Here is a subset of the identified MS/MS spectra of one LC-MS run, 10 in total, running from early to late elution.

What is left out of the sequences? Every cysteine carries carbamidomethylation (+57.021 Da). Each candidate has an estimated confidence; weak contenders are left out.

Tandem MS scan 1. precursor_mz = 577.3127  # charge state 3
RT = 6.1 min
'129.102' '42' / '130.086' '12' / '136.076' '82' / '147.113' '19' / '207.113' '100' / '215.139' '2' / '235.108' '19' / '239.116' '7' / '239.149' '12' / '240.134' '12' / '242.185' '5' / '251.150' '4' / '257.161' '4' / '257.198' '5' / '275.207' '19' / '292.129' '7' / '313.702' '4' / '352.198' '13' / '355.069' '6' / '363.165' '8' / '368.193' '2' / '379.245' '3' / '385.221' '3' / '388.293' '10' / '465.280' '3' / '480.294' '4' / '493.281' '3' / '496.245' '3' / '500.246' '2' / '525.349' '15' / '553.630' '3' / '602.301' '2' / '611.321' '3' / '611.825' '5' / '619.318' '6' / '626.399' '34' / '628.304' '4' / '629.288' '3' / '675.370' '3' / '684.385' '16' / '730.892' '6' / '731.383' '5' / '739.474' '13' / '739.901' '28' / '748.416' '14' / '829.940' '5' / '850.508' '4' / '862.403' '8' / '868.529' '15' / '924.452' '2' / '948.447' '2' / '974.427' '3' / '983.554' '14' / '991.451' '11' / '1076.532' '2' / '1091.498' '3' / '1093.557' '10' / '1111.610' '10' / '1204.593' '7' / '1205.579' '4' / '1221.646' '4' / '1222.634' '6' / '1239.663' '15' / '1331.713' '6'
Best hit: AYQKQQDEITHIKK
P(correct): 99%
Precursor mass error: +0.2 ppm | Protein: ABC transporter domain-containing protein (SMACR_05099, A0A8S8ZWU8) | Organism: Sordaria macrospora | Residues whose order the peaks leave open: none
Ions assigned: 129.102 = y1-H2O | 130.086 = y1-NH3 | 136.076 = immonium Y | 147.113 = y1 | 207.113 = a2 | 215.139 = int IT | 235.108 = b2 | 242.185 = int IK | 251.150 = int HI | 257.161 = int QK | 257.198 = y2-H2O | 275.207 = y2 | 292.129 = int YQ | 313.702 = y5++ | 352.198 = int ITH | 363.165 = b3 | 379.245 = int HIK | 385.221 = int QKQ | 388.293 = y3 | 465.280 = int ITHI | 480.294 = int THIK | 500.246 = int KQQD | 525.349 = y4 | 553.630 = y13+++ | 602.301 = b5-NH3 | 611.825 = y10-NH3++ | 619.318 = b5 | 626.399 = y5 | 675.370 = y11-H2O++ | 684.385 = y11++ | 739.474 = y6 | 739.901 = y12-NH3++ | 748.416 = y12++ | 829.940 = y13++ | 850.508 = y7-H2O | 862.403 = b7 | 868.529 = y7 | 974.427 = b8-NH3 | 983.554 = y8 | 991.451 = b8 | 1111.610 = y9 | 1205.579 = b10 | 1221.646 = y10-H2O | 1222.634 = y10-NH3 | 1239.663 = y10

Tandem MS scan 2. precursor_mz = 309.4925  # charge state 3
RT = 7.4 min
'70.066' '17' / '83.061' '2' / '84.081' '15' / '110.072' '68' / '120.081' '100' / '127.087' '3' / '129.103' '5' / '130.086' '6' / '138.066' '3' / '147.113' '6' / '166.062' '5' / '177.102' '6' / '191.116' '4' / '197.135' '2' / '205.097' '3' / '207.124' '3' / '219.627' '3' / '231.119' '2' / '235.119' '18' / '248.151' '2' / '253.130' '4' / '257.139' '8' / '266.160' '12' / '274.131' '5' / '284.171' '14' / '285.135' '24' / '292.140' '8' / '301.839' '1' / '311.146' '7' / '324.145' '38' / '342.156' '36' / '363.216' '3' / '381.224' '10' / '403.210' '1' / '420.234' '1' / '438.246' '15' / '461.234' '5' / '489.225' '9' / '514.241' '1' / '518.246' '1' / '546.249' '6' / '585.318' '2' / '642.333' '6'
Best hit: HFGFGPHK
P(correct): 99%
Precursor mass error: -0.2 ppm | Protein: Large ribosomal subunit protein uL15/eL18 domain-containing protein (SMACR_06165, A0A8S8ZWQ9) | Organism: Sordaria macrospora | Residues whose order the peaks leave open: H1-F2
Ions assigned: 70.066 = immonium P | 84.081 = immonium K-NH3 | 110.072 = immonium H | 120.081 = immonium F | 129.103 = y1-H2O | 130.086 = y1-NH3 | 147.113 = y1 | 177.102 = int FG-CO | 191.116 = y3++ | 205.097 = int FG | 207.124 = int PH-CO | 219.627 = y4++ | 235.119 = int PH | 257.139 = a2 | 266.160 = y2-H2O | 284.171 = y2 | 285.135 = b2 | 292.140 = int GPH | 324.145 = b3-H2O | 342.156 = b3 | 363.216 = y3-H2O | 381.224 = y3 | 420.234 = y4-H2O | 438.246 = y4 | 489.225 = b4 | 546.249 = b5 | 585.318 = y5 | 642.333 = y6

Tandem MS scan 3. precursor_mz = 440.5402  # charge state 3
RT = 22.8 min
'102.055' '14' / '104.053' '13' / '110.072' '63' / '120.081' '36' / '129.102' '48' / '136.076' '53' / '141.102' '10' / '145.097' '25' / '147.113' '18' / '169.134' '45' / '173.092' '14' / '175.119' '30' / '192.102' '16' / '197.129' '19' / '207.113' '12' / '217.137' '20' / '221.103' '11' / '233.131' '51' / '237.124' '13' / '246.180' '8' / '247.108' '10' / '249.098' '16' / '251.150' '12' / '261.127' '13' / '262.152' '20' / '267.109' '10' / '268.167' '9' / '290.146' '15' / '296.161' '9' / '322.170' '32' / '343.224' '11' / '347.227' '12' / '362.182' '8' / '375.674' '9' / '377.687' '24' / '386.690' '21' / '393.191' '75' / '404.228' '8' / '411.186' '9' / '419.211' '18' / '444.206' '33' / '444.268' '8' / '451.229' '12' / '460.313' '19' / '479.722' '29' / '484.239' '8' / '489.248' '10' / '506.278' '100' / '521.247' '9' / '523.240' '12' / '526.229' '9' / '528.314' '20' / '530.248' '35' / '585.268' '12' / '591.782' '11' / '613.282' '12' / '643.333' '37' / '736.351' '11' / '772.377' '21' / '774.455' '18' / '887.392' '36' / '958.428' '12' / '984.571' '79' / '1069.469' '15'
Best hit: M(+15.99)LTADEHLMSR
P(correct): 99%
Precursor mass error: -1.7 ppm | Protein: Fe2OG dioxygenase domain-containing protein (SMACR_04050, A0A8S8ZRS4) | Organism: Sordaria macrospora | Residues whose order the peaks leave open: M1-L2
Ions assigned: 102.055 = immonium E | 104.053 = immonium M | 110.072 = immonium H | 145.097 = int TA-CO | 173.092 = int TA | 175.119 = y1 | 197.129 = b2-CH4SO | 233.131 = a2 | 249.098 = int EH-H2O | 251.150 = int HL | 261.127 = b2 | 262.152 = y2 | 267.109 = int EH | 322.170 = y5++ | 377.687 = y6-H2O++ | 386.690 = y6++ | 393.191 = y3 | 419.211 = parent-CH4SO+++ | 444.206 = y7++ | 479.722 = y8++ | 484.239 = b5-CH4SO | 489.248 = y4-NH3 | 506.278 = y4 | 521.247 = y9-H2O++ | 530.248 = y9++ | 613.282 = b6-CH4SO | 643.333 = y5 | 772.377 = y6 | 887.392 = y7 | 958.428 = y8

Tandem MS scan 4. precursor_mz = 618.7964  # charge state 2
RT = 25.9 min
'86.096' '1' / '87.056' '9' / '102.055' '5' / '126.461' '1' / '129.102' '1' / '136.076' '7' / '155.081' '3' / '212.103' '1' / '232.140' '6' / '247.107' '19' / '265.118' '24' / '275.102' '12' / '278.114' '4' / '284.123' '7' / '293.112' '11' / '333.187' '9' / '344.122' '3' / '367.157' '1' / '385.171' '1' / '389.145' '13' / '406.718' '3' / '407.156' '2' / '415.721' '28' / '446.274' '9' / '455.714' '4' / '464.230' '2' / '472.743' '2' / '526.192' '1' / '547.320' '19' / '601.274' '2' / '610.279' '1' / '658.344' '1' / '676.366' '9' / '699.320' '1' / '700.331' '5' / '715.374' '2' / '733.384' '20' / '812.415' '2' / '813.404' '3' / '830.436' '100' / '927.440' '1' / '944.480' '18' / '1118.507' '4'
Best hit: EYNPGETITGR
P(correct): 99%
Precursor mass error: +0.0 ppm | Protein: Arrestin-like N-terminal domain-containing protein (SMACR_06954, A0A8S8ZDL0) | Organism: Sordaria macrospora | Residues whose order the peaks leave open: E1-Y2, G10-R11
Ions assigned: 86.096 = immonium L/I | 87.056 = immonium N | 102.055 = a1 | 136.076 = immonium Y | 155.081 = int PG | 212.103 = int NP | 232.140 = y2 | 265.118 = a2 | 275.102 = b2-H2O | 278.114 = int YN | 284.123 = int PGE | 293.112 = b2 | 333.187 = y3 | 385.171 = int PGET | 389.145 = b3-H2O | 406.718 = y8-H2O++ | 407.156 = b3 | 415.721 = y8++ | 446.274 = y4 | 464.230 = y9-NH3++ | 472.743 = y9++ | 547.320 = y5 | 610.279 = parent-NH3++ | 676.366 = y6 | 715.374 = y7-H2O | 733.384 = y7 | 813.404 = y8-NH3 | 830.436 = y8 | 944.480 = y9

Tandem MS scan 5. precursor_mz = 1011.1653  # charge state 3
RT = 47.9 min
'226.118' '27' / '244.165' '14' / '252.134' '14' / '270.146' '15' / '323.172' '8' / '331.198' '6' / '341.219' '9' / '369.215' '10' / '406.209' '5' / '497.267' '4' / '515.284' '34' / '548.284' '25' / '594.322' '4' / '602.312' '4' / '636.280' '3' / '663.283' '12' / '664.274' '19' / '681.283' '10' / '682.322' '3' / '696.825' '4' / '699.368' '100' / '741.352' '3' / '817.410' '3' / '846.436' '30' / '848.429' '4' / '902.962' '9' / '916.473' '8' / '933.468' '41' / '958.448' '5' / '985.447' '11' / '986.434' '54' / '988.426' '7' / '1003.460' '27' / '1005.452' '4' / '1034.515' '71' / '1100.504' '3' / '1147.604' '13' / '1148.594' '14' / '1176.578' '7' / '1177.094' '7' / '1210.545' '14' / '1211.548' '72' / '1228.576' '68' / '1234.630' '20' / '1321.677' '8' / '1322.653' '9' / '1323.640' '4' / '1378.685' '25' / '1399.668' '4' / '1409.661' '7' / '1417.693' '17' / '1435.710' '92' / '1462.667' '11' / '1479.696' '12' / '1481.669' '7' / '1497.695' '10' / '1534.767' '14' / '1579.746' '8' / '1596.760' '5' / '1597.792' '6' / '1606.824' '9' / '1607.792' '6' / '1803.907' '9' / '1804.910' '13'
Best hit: QATNEHPPQPQPTAVGGSSLTSFPSPSSPK
P(correct): 99%
Precursor mass error: +1.9 ppm | Protein: Epoxide hydrolase N-terminal domain-containing protein (SMACR_06535, A0A8S8ZZL2) | Organism: Sordaria macrospora | Residues whose order the peaks leave open: Q1-H6, P7-Q9, P12-A14, P26-S27, P29-K30
Ions assigned: 226.118 = int PQ | 244.165 = y2 | 252.134 = int PTA-H2O | 270.146 = int PTA | 323.172 = int PPQ | 331.198 = y3 | 369.215 = int PTAV | 497.267 = y5-H2O | 515.284 = y5 | 548.284 = int PPQPQ | 594.322 = int PQPTAV | 602.312 = y6 | 663.283 = b6-H2O | 664.274 = b6-NH3 | 681.283 = b6 | 699.368 = y7 | 846.436 = y8 | 933.468 = y9 | 985.447 = b9-H2O | 986.434 = b9-NH3 | 1003.460 = b9 | 1034.515 = y10 | 1100.504 = b10 | 1147.604 = y11 | 1210.545 = b11-H2O | 1211.548 = b11-NH3 | 1228.576 = b11 | 1234.630 = y12 | 1321.677 = y13 | 1378.685 = y14 | 1409.661 = b13-NH3 | 1417.693 = y15-H2O | 1435.710 = y15 | 1479.696 = b14-H2O | 1497.695 = b14 | 1534.767 = y16 | 1579.746 = b15-NH3 | 1596.760 = b15 | 1803.907 = y19 | 1804.910 = y19 isotope

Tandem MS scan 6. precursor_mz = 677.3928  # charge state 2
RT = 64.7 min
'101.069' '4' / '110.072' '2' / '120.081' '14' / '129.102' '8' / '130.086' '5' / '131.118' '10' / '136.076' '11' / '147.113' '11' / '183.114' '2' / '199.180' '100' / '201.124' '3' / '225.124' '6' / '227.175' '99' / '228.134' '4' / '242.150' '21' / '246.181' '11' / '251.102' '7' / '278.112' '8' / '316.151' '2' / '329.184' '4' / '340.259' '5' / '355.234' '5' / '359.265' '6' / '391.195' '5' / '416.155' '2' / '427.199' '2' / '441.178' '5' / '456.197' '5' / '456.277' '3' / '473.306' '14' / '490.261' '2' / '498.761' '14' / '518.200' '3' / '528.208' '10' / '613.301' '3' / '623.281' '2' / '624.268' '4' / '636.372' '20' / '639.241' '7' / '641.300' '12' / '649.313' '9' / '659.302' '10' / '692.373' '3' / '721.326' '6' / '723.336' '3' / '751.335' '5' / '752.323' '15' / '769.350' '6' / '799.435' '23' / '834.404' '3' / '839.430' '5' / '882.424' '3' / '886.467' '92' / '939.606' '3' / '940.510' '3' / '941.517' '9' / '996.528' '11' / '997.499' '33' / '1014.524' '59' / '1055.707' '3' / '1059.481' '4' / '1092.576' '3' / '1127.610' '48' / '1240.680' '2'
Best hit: LLIQSYYNIVK
P(correct): 99%
Precursor mass error: +0.5 ppm | Protein: Vacuolar protein sorting-associated protein 1 (SMACR_04485, A0A8S8ZX08) | Organism: Sordaria macrospora | Residues whose order the peaks leave open: none
Ions assigned: 101.069 = immonium Q | 129.102 = y1-H2O | 130.086 = y1-NH3 | 136.076 = immonium Y | 147.113 = y1 | 199.180 = a2 | 227.175 = b2 | 228.134 = int NI | 242.150 = int IQ | 246.181 = y2 | 251.102 = int SY | 278.112 = int YN | 329.184 = int IQS | 340.259 = b3 | 355.234 = int LIQ | 359.265 = y3 | 391.195 = int YNI | 441.178 = int YYN | 456.277 = y4-NH3 | 473.306 = y4 | 498.761 = y8-H2O++ | 528.208 = int SYYN | 636.372 = y5 | 799.435 = y6 | 886.467 = y7 | 997.499 = y8-NH3 | 1014.524 = y8 | 1127.610 = y9

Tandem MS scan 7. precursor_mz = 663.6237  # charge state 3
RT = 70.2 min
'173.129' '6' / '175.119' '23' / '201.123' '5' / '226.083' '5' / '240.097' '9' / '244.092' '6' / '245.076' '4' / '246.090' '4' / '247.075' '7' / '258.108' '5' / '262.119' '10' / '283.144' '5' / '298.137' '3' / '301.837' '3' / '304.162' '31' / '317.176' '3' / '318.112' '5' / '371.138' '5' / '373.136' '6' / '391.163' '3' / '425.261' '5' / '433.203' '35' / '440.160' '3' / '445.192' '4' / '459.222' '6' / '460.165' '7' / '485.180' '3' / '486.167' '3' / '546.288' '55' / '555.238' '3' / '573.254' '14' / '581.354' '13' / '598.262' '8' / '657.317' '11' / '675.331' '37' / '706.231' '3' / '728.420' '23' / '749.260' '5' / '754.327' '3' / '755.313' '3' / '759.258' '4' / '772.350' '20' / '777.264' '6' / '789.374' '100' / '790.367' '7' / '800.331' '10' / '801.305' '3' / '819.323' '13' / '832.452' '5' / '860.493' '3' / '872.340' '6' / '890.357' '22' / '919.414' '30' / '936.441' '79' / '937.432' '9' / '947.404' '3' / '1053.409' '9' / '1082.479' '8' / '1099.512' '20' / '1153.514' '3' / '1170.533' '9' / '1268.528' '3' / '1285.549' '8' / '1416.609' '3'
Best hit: LSDEQMDAYFNELEER
P(correct): 99%
Precursor mass error: +1.2 ppm | Protein: MIF4G domain-containing protein (SMACR_02142, A0A8S8ZRA9) | Organism: Sordaria macrospora | Residues whose order the peaks leave open: L1-S2, D3-E4, M6-D7
Ions assigned: 173.129 = a2 | 175.119 = y1 | 201.123 = b2 | 226.083 = int NE-H2O | 240.097 = int EQ-H2O | 244.092 = int NE | 245.076 = int DE | 247.075 = int MD | 258.108 = int EQ | 262.119 = int FN | 298.137 = b3-H2O | 304.162 = y2 | 318.112 = int MDA | 373.136 = int DEQ | 391.163 = int FNE | 433.203 = y3 | 445.192 = b4 | 460.165 = int SDEQ | 546.288 = y4 | 555.238 = b5-H2O | 573.254 = b5 | 657.317 = y5-H2O | 675.331 = y5 | 772.350 = y6-NH3 | 789.374 = y6 | 801.305 = b7-H2O | 819.323 = b7 | 872.340 = b8-H2O | 890.357 = b8 | 919.414 = y7-NH3 | 936.441 = y7 | 1053.409 = b9 | 1082.479 = y8-NH3 | 1099.512 = y8 | 1153.514 = y9-NH3 | 1170.533 = y9 | 1416.609 = y11

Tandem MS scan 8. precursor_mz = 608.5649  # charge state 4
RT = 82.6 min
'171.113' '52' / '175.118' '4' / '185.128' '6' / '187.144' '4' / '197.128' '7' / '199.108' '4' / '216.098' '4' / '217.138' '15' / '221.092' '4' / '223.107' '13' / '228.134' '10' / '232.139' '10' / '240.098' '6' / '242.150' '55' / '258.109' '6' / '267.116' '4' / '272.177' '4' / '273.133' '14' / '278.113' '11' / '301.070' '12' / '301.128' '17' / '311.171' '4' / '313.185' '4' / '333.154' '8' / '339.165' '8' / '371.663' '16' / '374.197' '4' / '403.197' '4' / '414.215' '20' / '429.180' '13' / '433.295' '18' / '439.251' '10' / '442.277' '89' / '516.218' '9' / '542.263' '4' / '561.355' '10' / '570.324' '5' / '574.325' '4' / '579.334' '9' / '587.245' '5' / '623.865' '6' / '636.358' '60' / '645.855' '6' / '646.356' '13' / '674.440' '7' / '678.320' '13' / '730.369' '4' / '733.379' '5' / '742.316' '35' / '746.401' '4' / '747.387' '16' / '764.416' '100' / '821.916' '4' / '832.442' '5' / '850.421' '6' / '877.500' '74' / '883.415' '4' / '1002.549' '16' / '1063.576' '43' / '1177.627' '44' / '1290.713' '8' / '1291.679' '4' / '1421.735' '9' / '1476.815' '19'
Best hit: AVALGASYGGYMINWIQGHPLGR
P(correct): 99%
Precursor mass error: +1.6 ppm | Protein: Dipeptidyl-peptidase V (SMACR_04565, A0A8S9A5Q7) | Organism: Sordaria macrospora | Residues whose order the peaks leave open: A1-V2, L4-S7, G9-Y11, P20-L21
Ions assigned: 171.113 = b2 | 175.118 = y1 | 185.128 = int AL | 216.098 = int GAS | 221.092 = int YG | 228.134 = int IN | 232.139 = y2 | 242.150 = b3 | 273.133 = int NW-CO | 278.113 = int YGG | 301.128 = int NW | 313.185 = int ALGA | 374.197 = y7-NH3++ | 414.215 = int INW | 439.251 = y8++ | 442.277 = y4 | 570.324 = b7 | 579.334 = y5 | 636.358 = y6 | 645.855 = y11++ | 733.379 = b8 | 747.387 = y7-NH3 | 764.416 = y7 | 877.500 = y8 | 1063.576 = y9 | 1177.627 = y10 | 1290.713 = y11 | 1421.735 = y12

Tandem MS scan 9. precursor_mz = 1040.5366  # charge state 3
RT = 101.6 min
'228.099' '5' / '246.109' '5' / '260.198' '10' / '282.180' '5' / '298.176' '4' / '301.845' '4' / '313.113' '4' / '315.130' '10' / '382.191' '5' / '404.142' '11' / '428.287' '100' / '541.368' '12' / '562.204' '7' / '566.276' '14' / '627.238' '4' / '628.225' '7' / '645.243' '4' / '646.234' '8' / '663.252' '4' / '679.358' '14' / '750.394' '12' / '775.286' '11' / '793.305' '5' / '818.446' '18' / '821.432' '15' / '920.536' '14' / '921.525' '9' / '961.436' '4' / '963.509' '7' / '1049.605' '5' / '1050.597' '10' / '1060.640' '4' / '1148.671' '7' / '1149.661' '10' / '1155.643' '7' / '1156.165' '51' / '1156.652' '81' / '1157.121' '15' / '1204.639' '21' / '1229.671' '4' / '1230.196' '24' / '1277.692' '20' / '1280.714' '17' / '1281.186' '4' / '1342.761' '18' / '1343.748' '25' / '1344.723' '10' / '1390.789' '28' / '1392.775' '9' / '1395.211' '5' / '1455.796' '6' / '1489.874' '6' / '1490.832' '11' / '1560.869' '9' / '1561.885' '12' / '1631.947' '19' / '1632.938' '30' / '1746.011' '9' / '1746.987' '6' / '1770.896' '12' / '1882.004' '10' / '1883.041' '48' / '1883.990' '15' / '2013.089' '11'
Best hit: SASSNDTFPTVMHIAAVLEVEHELLPALK
P(correct): 99%
Precursor mass error: -4.1 ppm | Protein: fumarate hydratase (SMACR_05224, A0A8S8ZTA8) | Organism: Sordaria macrospora | Residues whose order the peaks leave open: S1-S3, S4-D6, P9-V11, M12-I14, E21-L24, L28-K29
Ions assigned: 228.099 = b3-H2O | 246.109 = b3 | 260.198 = y2 | 282.180 = int LPA | 298.176 = int PTV | 315.130 = b4-H2O | 382.191 = int MHI | 404.142 = int SSND | 428.287 = y4 | 541.368 = y5 | 562.204 = b6 | 566.276 = int PTVMH | 645.243 = b7-H2O | 646.234 = b7-NH3 | 663.252 = b7 | 679.358 = int PTVMHI | 793.305 = b8-NH3 | 1049.605 = y9 | 1148.671 = y10 | 1155.643 = y21++ | 1277.692 = y11 | 1390.789 = y12 | 1395.211 = b26++ | 1489.874 = y13 | 1560.869 = y14 | 1561.885 = y14 isotope | 1631.947 = y15 | 1632.938 = y15 isotope | 2013.089 = y18

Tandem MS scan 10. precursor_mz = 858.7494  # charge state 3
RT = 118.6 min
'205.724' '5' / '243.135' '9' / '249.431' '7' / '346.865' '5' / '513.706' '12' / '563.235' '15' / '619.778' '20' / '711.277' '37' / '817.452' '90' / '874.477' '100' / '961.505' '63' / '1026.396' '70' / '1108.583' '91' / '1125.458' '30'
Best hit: M(+15.99)M(+15.99)PTFAWEVLEVFSGPPTVTFR
P(correct): 90%
Precursor mass error: -2.7 ppm | Protein: Pathogen-related protein (SMACR_04517, A0A8S8ZL41) | Organism: Sordaria macrospora | Residues whose order the peaks leave open: M1-A6, W7-E8, L10-V12, P16-R22
Ions assigned: 243.135 = int LE | 711.277 = b6 | 817.452 = y7 | 874.477 = y8 | 961.505 = y9 | 1026.396 = b8 | 1108.583 = y10 | 1125.458 = b9

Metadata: Sample from Sordaria macrospora. Experimental condition: strain: R19027 (wild type); genotype: wild type; genome: PRJNA391581; material: mycelium; time: 7 days; medium: BMM liquid medium; method: trypsin digestion, pH 8. Peptides were produced with trypsin as the protease.